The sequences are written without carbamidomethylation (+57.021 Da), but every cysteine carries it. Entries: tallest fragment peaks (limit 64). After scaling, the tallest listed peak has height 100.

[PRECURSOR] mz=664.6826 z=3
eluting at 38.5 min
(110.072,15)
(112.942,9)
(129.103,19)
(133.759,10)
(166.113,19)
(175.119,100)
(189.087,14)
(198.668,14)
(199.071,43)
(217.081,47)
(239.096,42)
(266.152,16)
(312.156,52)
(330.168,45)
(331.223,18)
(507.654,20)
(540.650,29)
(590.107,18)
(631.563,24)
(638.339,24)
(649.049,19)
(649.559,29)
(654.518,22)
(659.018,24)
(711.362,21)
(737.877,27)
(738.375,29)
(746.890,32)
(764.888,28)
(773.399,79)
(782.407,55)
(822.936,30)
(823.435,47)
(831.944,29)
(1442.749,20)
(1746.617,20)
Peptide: ESLVAAESGRKPYTGDRR [probable, 90%]
Mods: none; Elemental formula: C83H138N28O29; Calculated mass: 1991.0185 Da; Bond coverage: 7 of 17; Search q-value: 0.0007; Taxon: Homo sapiens; Neutral mass: 1991.026 Da; Order taken from the database: E1-S2, E7-D16
Ion assignments: 166.113 -> y2(2+) | 175.119 -> y1 | 189.087 -> a2 | 199.071 -> b2-H2O | 217.081 -> b2 | 312.156 -> b3-H2O | 330.168 -> b3 | 331.223 -> y2 | 638.339 -> y11-NH3(2+) | 711.362 -> y12(2+) | 737.877 -> y13-H2O(2+) | 738.375 -> y13-NH3(2+) | 746.890 -> y13(2+) | 764.888 -> b15-H2O(2+) | 773.399 -> y14-H2O(2+) | 782.407 -> y14(2+) | 822.936 -> y15-H2O(2+) | 823.435 -> y15-NH3(2+) | 831.944 -> y15(2+)

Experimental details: Sample: Homo sapiens. Recorded for this sample: strain: HEK293T; material: cells; genotype: HA-AKT1 overexpression; time: 48 h post transfection; extract: HA immunoprecipitation, AKT1 gel band. Proteins were cut into peptides with trypsin. These are HCD spectra acquired on Orbitrap Fusion Lumos.